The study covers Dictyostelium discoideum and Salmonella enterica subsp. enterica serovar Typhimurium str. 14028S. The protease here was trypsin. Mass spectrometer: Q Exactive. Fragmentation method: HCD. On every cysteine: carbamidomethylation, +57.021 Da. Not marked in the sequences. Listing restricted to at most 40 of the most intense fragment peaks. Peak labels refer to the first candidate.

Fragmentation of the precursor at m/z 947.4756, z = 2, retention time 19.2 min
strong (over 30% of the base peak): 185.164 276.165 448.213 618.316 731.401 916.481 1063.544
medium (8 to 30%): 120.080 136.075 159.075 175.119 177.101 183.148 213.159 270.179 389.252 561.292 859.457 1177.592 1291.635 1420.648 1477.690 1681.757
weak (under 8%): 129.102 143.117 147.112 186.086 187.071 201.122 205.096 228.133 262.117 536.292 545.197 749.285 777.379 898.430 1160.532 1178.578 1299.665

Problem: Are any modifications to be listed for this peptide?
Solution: No modification to report.

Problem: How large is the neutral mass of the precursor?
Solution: Applying (m/z − 1.00728) × 2 yields 1892.937 Da.

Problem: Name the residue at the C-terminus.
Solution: Arginine, symbol R.

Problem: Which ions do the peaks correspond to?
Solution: 175.119 [y1+], 276.165 [y2+], 448.213 [y4+], 561.292 [y5+], 618.316 [y6+], 731.401 [y7+], 859.457 [y8+], 916.481 [y9+], 1063.544 [y10+], 1177.592 [y11+], 1291.635 [y12+], 1477.690 [y14+], 213.159 [b2+], 270.179 [b3+], 185.164 [a2+], 159.075 [int. GE-CO], 177.101 [int. GF-CO], 186.086 [int. GQ], 187.071 [int. GE], 205.096 [int. GF], 228.133 [int. GLG], 262.117 [int. NF], 120.080 [Imm-F]

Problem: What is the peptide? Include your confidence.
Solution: VLGFGENNFGQLGLGDTR, near certain

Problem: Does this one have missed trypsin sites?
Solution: There are none.

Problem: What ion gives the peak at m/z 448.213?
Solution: The ion y4+ accounts for m/z 448.213: the last 4 residues (GDTR), charge 1+.

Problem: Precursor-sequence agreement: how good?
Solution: Error -0.8 ppm vs. calculated m/z 947.4763.

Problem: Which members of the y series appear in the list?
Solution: y1, y2, y4, y5, y6, y7, y8, y9, y10, y11, y12 and y14.